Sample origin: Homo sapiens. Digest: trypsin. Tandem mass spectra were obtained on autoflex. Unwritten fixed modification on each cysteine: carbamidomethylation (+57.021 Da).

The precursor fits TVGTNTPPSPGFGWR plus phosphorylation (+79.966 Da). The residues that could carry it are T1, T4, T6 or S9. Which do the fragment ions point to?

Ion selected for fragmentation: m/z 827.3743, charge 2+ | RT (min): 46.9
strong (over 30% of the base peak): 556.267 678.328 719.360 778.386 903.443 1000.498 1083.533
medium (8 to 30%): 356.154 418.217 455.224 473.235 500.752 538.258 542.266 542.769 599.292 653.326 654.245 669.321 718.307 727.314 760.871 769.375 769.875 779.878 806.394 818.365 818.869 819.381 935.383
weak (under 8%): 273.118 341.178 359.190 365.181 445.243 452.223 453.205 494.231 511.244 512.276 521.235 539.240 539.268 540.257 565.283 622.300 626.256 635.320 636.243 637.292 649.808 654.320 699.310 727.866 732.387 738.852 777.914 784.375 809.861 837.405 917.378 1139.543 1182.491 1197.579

b4 at 359.190 and b5 at 473.235 can be matched with the modification on T6, but not with it on T4. Checked against y9 2+ at 500.752, y8 at 903.443 and y9 at 1000.498: T6 fits, no fit for S9. Modification at T6 explains b4 at 359.190, b5 at 473.235 and y13 2+ at 727.314; modification at T1 does not. The residue carrying it is T6: TVGTNT[Phospho]PPSPGFGWR.

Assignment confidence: secure
Peaks accounted for: {"1000.498": "y9", "719.360": "y6", "778.386": "parent-H3PO4 2+", "678.328": "y13-H3PO4 2+", "556.267": "b6-H3PO4", "1083.533": "y10-H3PO4", "903.443": "y8", "500.752": "y9 2+", "727.314": "y13 2+", "718.307": "y13-H2O 2+", "418.217": "y3", "818.869": "parent-NH3 2+", "806.394": "y7", "542.769": "y10-H3PO4 2+ isotope", "542.266": "y10-H3PO4 2+", "818.365": "parent-H2O 2+", "599.292": "y11-H3PO4 2+", "935.383": "b9", "654.245": "b6", "653.326": "b7-H3PO4", "455.224": "b5-H2O", "473.235": "b5", "837.405": "b9-H3PO4", "622.300": "y5", "565.283": "y4", "727.866": "y14-H3PO4 2+", "917.378": "b9-H2O", "452.223": "y8 2+", "1197.579": "y11-H3PO4", "273.118": "GTN internal", "649.808": "y12-H3PO4 2+", "341.178": "b4-H2O", "636.243": "b6-H2O", "626.256": "a6", "359.190": "b4"}